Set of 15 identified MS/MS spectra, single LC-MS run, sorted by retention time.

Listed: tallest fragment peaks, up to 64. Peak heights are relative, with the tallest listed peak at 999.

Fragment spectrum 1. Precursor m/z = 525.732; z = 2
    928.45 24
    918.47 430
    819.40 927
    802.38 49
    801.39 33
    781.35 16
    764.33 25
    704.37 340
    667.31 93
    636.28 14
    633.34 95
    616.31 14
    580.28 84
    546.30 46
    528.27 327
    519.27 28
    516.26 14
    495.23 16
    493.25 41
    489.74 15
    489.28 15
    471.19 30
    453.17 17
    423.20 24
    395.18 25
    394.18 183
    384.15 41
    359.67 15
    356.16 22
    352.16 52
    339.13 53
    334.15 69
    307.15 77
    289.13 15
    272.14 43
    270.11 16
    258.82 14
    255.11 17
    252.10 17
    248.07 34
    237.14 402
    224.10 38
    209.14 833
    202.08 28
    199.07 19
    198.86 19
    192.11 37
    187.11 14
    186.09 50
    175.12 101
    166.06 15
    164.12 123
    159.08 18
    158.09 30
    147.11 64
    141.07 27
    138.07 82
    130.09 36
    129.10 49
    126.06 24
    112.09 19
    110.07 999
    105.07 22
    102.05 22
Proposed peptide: (pyro)-QSANSSVSC(cam)K - highly likely
What each peak is: y1-H2O = 129.10, y1-NH3 = 130.09, y1 = 147.11, b2 = 199.07, b3-H2O = 252.10, b3 = 270.11, y2-H2O = 289.13, y2 = 307.15, a4 = 356.16, b4 = 384.15, y3 = 394.18, b5-H2O = 453.17, b5 = 471.19, y4 = 493.25, y5 = 580.28, y6 = 667.31, y7-NH3 = 764.33, y7 = 781.35

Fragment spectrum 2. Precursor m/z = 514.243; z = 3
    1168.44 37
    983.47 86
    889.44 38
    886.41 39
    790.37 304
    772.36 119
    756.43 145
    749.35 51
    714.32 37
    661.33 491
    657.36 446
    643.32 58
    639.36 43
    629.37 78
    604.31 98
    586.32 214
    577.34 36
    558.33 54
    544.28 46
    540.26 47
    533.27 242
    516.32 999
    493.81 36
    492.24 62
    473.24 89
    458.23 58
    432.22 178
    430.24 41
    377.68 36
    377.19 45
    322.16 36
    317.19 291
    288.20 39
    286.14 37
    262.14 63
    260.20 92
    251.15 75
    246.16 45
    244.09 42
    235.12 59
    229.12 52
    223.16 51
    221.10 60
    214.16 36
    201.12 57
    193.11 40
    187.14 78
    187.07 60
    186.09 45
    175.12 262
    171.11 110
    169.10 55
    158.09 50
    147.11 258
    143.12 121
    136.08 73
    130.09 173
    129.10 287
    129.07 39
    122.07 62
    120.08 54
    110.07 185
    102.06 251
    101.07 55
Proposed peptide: LGDANSPHMDNEIK - almost certain
What each peak is: imm. E = 102.06, imm. H = 110.07, y1-H2O = 129.10, y1-NH3 = 130.09, a2 = 143.12, y1 = 147.11, b2 = 171.11, y2 = 260.20, b3 = 286.14, y8 2+ = 492.24, y13 2+ = 714.32, y6 = 749.35, y7 = 886.41, y8 = 983.47

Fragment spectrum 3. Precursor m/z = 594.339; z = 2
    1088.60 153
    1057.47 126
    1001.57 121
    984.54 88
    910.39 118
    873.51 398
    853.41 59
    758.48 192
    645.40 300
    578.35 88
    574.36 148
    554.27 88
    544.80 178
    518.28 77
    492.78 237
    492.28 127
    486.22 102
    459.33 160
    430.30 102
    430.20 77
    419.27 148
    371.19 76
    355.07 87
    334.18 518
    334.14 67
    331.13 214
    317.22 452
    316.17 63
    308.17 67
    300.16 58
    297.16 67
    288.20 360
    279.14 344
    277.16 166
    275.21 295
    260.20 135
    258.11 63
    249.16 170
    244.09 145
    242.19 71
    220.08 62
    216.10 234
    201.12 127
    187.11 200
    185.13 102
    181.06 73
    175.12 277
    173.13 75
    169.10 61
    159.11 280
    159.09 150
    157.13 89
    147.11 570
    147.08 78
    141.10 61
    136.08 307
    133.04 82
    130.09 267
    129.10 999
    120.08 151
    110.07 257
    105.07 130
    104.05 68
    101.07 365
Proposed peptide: VSQDLADAIKK - almost certain
What each peak is: imm. Q = 101.07, y1-H2O = 129.10, y1-NH3 = 130.09, y1 = 147.11, a2 = 159.11, b2-H2O = 169.10, b2 = 187.11, int. ADA = 258.11, y2 = 275.21, b3-H2O = 297.16, int. DLA = 300.16, int. SQD = 331.13, int. LADA = 371.19, b4 = 430.20, y4 = 459.33, y9-H2O 2+ = 492.28, y9-NH3 2+ = 492.78, y10 2+ = 544.80, y5 = 574.36, y6 = 645.40, y7 = 758.48, y8 = 873.51, y9-NH3 = 984.54, y9 = 1001.57, y10 = 1088.60

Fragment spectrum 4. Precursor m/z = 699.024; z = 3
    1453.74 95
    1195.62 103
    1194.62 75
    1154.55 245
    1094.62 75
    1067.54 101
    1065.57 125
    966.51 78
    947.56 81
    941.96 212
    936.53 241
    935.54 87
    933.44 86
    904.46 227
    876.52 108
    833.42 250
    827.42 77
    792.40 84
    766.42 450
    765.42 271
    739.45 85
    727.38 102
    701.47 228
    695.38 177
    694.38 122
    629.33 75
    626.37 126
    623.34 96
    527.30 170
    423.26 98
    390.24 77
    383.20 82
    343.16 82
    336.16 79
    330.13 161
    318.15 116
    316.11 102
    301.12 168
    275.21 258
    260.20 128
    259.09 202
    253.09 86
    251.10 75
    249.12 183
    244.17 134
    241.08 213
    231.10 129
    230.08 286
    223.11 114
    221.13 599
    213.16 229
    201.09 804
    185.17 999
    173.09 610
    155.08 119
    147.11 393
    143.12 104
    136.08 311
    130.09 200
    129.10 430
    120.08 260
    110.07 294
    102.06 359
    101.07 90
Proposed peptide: VIDNAETEEFAHLVHDKK - almost certain
What each peak is: imm. E = 102.06, imm. H = 110.07, imm. F = 120.08, y1-H2O = 129.10, y1-NH3 = 130.09, y1 = 147.11, a2 = 185.17, b2 = 213.16, y2 = 275.21, int. DNA = 301.12, int. IDN = 343.16, y3 = 390.24, y4 = 527.30, y5 = 626.37, y12 2+ = 727.38, y6 = 739.45, y14 2+ = 827.42, y7 = 876.52, y16-NH3 2+ = 933.44, y16 2+ = 941.96, y8 = 947.56, y9 = 1094.62, y12 = 1453.74

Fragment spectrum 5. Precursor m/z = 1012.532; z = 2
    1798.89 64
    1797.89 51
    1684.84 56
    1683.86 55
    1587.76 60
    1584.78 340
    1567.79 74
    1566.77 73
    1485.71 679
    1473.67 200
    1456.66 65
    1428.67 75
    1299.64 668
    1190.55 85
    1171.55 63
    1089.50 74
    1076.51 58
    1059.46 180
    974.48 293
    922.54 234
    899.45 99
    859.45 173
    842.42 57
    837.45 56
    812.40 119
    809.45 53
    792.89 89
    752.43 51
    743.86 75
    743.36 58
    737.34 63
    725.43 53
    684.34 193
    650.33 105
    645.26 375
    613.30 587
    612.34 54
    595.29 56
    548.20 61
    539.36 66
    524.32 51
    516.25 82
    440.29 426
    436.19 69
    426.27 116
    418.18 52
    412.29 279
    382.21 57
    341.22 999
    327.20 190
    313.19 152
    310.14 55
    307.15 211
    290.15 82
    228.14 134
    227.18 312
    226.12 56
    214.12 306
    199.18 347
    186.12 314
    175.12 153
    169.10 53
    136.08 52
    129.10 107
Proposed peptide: IINVVGEPIDDRGPIEC(cam)K - almost certain
What each peak is: y1-H2O = 129.10, int. NV-CO = 186.12, a2 = 199.18, int. NV = 214.12, b2 = 227.18, int. IN = 228.14, y2 = 307.15, int. NVV = 313.19, int. INV = 327.20, b3 = 341.22, a4 = 412.29, y3-H2O = 418.18, int. INVV = 426.27, y3 = 436.19, b4 = 440.29, b5 = 539.36, y11 2+ = 650.33, b7 = 725.43, y13 2+ = 743.36, y13 2+ isotope = 743.86, y14 2+ = 792.89, y15 2+ = 842.42, y7 = 859.45, y16 2+ = 899.45, y8 = 974.48, y9 = 1089.50, y11 = 1299.64, y12 = 1428.67, y13 = 1485.71, y14-H2O = 1566.77, y14 = 1584.78, y15 = 1683.86, y16 = 1797.89, y16 isotope = 1798.89

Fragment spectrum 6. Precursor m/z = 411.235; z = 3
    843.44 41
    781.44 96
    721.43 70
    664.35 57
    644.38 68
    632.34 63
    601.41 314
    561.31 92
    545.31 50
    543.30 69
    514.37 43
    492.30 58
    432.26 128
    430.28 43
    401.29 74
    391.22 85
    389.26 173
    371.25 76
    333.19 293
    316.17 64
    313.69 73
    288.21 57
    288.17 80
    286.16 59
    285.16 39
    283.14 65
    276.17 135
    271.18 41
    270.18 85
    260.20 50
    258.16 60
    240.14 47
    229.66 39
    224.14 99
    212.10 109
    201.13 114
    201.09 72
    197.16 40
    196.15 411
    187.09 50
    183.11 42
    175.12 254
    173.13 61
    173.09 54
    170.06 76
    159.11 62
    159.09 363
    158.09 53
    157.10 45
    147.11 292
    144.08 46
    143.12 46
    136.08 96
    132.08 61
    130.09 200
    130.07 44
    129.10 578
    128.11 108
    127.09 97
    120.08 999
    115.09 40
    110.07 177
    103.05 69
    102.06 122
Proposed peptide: FKLPNAEVWK - almost certain
What each peak is: imm. E = 102.06, imm. F = 120.08, y1-H2O = 129.10, y1-NH3 = 130.09, y1 = 147.11, imm. W = 159.09, b2-H2O = 258.16, b2 = 276.17, int. PNA = 283.14, y2-NH3 = 316.17, y2 = 333.19, b3-H2O = 371.25, b3 = 389.26, y3 = 432.26, b9 2+ = 543.30, y4 = 561.31, y5 = 632.34, y7 = 843.44

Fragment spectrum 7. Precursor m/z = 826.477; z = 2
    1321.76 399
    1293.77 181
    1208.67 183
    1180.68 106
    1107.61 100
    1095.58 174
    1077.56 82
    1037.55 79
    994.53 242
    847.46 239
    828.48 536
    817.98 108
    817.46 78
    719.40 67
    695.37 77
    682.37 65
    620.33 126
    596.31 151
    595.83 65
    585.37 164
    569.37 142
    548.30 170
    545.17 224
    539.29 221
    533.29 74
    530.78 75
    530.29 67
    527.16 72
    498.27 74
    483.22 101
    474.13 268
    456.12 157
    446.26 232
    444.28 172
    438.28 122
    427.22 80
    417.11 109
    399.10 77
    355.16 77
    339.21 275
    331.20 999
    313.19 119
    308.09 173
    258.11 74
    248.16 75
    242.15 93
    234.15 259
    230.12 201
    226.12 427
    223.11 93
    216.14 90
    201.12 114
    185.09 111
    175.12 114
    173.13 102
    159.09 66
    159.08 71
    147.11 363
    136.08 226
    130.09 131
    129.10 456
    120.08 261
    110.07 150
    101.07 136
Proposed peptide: QEQRPELLTILPSK - almost certain
What each peak is: a1 = 101.07, y1-H2O = 129.10, y1-NH3 = 130.09, y1 = 147.11, y2-H2O = 216.14, a2 = 230.12, y2 = 234.15, b2 = 258.11, y3-H2O = 313.19, y3 = 331.20, y4 = 444.28, b9-H2O 2+ = 539.29, b9 2+ = 548.30, b10-H2O 2+ = 595.83, p-H2O 2+ = 817.46, b8 = 994.53, b9 = 1095.58, a10 = 1180.68, b10 = 1208.67, a11 = 1293.77, b11 = 1321.76

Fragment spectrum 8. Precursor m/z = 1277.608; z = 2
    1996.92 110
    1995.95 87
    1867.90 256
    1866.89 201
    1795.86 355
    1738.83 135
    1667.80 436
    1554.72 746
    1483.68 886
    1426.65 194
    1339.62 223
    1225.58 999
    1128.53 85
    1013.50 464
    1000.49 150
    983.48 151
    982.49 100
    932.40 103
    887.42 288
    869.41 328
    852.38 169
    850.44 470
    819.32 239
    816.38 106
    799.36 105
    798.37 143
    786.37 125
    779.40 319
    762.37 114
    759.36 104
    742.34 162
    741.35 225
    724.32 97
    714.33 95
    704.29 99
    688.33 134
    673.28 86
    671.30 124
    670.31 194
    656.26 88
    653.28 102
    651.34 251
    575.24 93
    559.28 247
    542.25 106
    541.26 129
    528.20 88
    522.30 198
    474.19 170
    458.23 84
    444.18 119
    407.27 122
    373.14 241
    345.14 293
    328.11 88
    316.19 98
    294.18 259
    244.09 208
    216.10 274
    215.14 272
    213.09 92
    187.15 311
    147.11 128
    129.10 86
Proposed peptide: TLTNEEAGALAGSNPDYAQEDLFK - almost certain
What each peak is: y1-H2O = 129.10, y1 = 147.11, a2 = 187.15, int. PD = 213.09, b2 = 215.14, int. TN = 216.10, int. NE = 244.09, y2 = 294.18, b3 = 316.19, int. TNE = 345.14, int. NEE = 373.14, y3 = 407.27, int. NEEA = 444.18, int. TNEE = 474.19, y4 = 522.30, b5-H2O = 541.26, b5-NH3 = 542.25, b5 = 559.28, y5 = 651.34, b6-H2O = 670.31, b6-NH3 = 671.30, int. PDYAQE = 704.29, b7-H2O = 741.35, y13 2+ = 742.34, b7 = 759.36, y6-NH3 = 762.37, y6 = 779.40, b8-H2O = 798.37, b8-NH3 = 799.36, b8 = 816.38, y7 = 850.44, b9-H2O = 869.41, b9 = 887.42, b10-H2O = 982.49, b10-NH3 = 983.48, b10 = 1000.49, y8 = 1013.50, y9 = 1128.53, y10 = 1225.58, y11 = 1339.62, y12 = 1426.65, y13 = 1483.68, y14 = 1554.72, y15 = 1667.80, y16 = 1738.83, y17 = 1795.86, y18 = 1866.89, y18 isotope = 1867.90, y19 = 1995.95

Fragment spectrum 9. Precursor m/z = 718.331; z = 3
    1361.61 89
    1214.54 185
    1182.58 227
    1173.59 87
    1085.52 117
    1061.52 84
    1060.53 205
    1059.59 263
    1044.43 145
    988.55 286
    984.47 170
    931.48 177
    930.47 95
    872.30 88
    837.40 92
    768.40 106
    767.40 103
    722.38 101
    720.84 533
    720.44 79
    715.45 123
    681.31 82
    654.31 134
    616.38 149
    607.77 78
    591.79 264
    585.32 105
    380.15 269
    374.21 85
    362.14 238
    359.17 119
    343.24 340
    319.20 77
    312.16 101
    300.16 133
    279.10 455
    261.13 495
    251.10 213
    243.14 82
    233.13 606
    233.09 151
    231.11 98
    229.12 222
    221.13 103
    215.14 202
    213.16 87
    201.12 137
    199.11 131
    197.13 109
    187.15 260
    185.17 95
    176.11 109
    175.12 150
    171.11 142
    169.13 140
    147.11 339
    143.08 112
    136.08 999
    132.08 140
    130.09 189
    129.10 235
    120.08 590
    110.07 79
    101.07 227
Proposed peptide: YDTIVEAFGLC(cam)C(cam)HEDPVK - highly likely
What each peak is: imm. H = 110.07, imm. F = 120.08, y1-H2O = 129.10, y1-NH3 = 130.09, imm. Y = 136.08, y1 = 147.11, a2 = 251.10, b2 = 279.10, int. VEA = 300.16, int. DPV = 312.16, y3 = 343.24, b3-H2O = 362.14, b3 = 380.15, y10 2+ = 607.77, y11 2+ = 681.31, y8 = 1044.43, y10 = 1214.54, y11 = 1361.61

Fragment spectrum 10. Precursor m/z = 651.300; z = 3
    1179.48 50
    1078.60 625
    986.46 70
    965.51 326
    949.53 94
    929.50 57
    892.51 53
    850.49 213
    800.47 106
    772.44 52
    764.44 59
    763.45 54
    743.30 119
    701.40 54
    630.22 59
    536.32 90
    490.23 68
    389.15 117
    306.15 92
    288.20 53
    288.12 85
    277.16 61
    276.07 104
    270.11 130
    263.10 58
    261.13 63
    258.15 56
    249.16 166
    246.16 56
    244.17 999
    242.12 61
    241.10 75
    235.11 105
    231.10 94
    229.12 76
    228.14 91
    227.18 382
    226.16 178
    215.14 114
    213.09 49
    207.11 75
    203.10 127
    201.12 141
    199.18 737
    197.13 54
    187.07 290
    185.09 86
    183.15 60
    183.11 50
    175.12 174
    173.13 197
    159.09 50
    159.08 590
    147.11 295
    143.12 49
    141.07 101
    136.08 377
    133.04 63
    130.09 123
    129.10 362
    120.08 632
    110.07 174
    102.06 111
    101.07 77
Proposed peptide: DATESFAMLHDDDFIPK - highly likely
What each peak is: imm. E = 102.06, imm. H = 110.07, imm. F = 120.08, y1-H2O = 129.10, y1-NH3 = 130.09, y1 = 147.11, a2 = 159.08, b2 = 187.07, y2-H2O = 226.16, y2 = 244.17, b3-H2O = 270.11, b3 = 288.12, int. SFA = 306.15, y8 = 986.46

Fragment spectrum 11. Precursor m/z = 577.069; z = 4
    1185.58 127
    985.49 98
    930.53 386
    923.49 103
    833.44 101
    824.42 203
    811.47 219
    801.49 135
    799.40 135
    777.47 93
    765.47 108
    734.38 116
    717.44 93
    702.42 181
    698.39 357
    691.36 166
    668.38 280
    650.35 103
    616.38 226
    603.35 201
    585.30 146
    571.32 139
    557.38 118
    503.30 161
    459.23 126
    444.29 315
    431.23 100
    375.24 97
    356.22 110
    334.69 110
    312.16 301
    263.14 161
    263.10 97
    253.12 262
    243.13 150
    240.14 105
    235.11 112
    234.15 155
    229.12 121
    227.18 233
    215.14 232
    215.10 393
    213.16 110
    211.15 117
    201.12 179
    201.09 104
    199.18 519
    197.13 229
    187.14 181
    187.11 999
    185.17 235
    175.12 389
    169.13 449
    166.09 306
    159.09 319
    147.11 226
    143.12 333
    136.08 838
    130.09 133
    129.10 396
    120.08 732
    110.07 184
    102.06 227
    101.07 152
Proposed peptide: KNNVELILPVDFVTADKFDK - highly likely
What each peak is: imm. E = 102.06, imm. F = 120.08, y1-H2O = 129.10, y1-NH3 = 130.09, y1 = 147.11, b5 = 585.30, y17 3+ = 650.35, y12 2+ = 691.36, b6 = 698.39, b7 = 811.47, y7 = 824.42, y8 = 923.49, y10 = 1185.58

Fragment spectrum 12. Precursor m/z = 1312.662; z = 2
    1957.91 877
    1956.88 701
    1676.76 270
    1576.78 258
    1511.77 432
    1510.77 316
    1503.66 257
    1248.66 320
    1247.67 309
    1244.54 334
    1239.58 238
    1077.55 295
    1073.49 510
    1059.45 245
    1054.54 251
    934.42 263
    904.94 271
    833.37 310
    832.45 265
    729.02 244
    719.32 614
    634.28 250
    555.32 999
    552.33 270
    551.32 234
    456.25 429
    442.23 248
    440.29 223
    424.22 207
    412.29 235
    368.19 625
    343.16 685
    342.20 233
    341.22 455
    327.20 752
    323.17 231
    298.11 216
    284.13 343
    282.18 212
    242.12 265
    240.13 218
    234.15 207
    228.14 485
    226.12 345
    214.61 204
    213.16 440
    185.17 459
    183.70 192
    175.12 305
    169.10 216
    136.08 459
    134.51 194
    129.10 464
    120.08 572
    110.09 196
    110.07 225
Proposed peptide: IVNIDIPGSVLTGTFYTNPASDDSK - highly likely
What each peak is: imm. F = 120.08, y1-H2O = 129.10, imm. Y = 136.08, a2 = 185.17, b2 = 213.16, y2 = 234.15, int. PGS = 242.12, b3 = 327.20, int. IDI = 342.20, int. NID = 343.16, a4 = 412.29, b4 = 440.29, int. VNID = 442.23, int. NIDI = 456.25, b5 = 555.32, y7 = 719.32, y8 = 833.37, y9 = 934.42, y11 = 1244.54, y14 = 1503.66

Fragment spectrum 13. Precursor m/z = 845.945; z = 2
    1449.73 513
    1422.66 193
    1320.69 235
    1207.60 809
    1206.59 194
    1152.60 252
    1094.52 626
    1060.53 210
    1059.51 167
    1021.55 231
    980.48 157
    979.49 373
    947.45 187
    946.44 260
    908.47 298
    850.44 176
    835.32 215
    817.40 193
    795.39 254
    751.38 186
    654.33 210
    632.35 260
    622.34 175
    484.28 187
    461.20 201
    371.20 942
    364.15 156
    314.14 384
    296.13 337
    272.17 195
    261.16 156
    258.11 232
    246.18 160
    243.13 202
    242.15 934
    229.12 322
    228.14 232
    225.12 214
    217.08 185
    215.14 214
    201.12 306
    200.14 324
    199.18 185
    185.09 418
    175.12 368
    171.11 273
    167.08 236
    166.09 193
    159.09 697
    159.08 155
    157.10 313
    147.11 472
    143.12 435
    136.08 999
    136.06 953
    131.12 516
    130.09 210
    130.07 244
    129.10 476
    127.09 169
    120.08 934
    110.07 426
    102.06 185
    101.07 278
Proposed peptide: IQEIIDEVENFVSR - almost certain
What each peak is: imm. Q = 101.07, imm. E = 102.06, imm. F = 120.08, y1 = 175.12, b2-NH3 = 225.12, b2 = 242.15, b3 = 371.20, b4 = 484.28, y5 = 622.34, y6 = 751.38, y7 = 850.44, y8 = 979.49, y9 = 1094.52, y10 = 1207.60, y11 = 1320.69, y12 = 1449.73
Apparently also in the isolation window: GLPSEFLEYMNYVK/2 at m/z 845.42, with y1 = 147.11, b2 = 171.11, y2 = 246.18, y5 = 654.33, y6 = 817.40, y7 = 946.44, y9 = 1206.59, y11 = 1422.66

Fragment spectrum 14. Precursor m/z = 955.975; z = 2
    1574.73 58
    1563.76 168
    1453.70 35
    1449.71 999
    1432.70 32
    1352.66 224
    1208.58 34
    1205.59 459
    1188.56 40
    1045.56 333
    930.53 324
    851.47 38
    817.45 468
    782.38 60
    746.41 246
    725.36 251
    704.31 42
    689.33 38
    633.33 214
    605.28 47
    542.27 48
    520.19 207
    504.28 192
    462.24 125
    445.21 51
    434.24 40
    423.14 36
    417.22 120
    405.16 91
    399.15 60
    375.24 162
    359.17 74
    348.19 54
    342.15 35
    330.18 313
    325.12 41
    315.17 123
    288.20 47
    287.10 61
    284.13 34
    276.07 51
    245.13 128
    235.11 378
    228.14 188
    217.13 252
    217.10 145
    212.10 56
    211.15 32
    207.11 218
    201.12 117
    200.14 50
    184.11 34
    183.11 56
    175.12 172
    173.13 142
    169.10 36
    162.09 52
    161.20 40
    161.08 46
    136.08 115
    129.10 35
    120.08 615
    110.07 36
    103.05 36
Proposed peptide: FSINPFC(cam)DIALEESLR - almost certain
What each peak is: imm. F = 120.08, int. SI-CO = 173.13, y1 = 175.12, int. SI-H2O = 183.11, int. NP-CO = 184.11, int. IN-CO = 200.14, int. SI = 201.12, a2 = 207.11, int. NP = 212.10, b2-H2O = 217.10, int. PF-CO = 217.13, int. IN = 228.14, b2 = 235.11, int. PF = 245.13, int. C(cam)D = 276.07, y2 = 288.20, int. SIN = 315.17, b3-H2O = 330.18, b3 = 348.19, int. NPF = 359.17, y3 = 375.24, int. PFC(cam) = 405.16, int. FC(cam)D = 423.14, a4 = 434.24, b4-NH3 = 445.21, b4 = 462.24, y4 = 504.28, int. PFC(cam)D = 520.19, b5-NH3 = 542.27, y5 = 633.33, b6-NH3 = 689.33, int. PFC(cam)DIA = 704.31, y12 2+ = 725.36, y6 = 746.41, y13 2+ = 782.38, y7 = 817.45, y8 = 930.53, y9 = 1045.56, y10-NH3 = 1188.56, y10 = 1205.59, y11 = 1352.66, y12-NH3 = 1432.70, y12 = 1449.71, y13 = 1563.76

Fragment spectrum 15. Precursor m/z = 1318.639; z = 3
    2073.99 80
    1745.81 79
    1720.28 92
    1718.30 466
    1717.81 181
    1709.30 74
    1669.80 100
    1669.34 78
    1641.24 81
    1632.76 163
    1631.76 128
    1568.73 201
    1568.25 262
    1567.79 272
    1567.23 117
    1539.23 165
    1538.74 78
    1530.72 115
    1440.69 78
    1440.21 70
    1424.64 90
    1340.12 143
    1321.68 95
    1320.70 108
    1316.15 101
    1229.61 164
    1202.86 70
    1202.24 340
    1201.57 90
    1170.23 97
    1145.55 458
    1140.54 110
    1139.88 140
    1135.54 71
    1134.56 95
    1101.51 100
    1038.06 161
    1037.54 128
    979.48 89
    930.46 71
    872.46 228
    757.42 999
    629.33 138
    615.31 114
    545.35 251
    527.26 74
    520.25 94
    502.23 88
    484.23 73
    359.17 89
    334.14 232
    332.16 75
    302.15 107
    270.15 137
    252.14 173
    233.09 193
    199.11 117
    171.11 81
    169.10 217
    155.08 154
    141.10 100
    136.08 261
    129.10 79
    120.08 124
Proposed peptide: YSTPAPGFGPTTFTEVLDDVNITWDKNDDPDRLEK - highly likely
What each peak is: imm. F = 120.08, y1-H2O = 129.10, imm. Y = 136.08, b2-H2O = 233.09, int. TPA-H2O = 252.14, int. TPA = 270.15, b3-H2O = 334.14, int. PGFG = 359.17, b5-H2O = 502.23, b5 = 520.25, int. PAPGFG = 527.26, y4 = 545.35, y10 2+ = 615.31, y6 = 757.42, y7 = 872.46, y16 2+ = 979.48, y9 = 1101.51, y10 = 1229.61, y12 = 1530.72, y26 2+ = 1538.74, y26 2+ isotope = 1539.23, y27 2+ = 1567.23, y13 = 1631.76, y13 isotope = 1632.76, y30-NH3 2+ = 1709.30, y30 2+ = 1717.81, y30 2+ isotope = 1718.30

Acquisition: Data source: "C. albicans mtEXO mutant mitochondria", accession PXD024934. Biological source: Candida albicans. The digesting enzyme was trypsin. Instrument = LTQ Orbitrap Elite; fragmentation = HCD.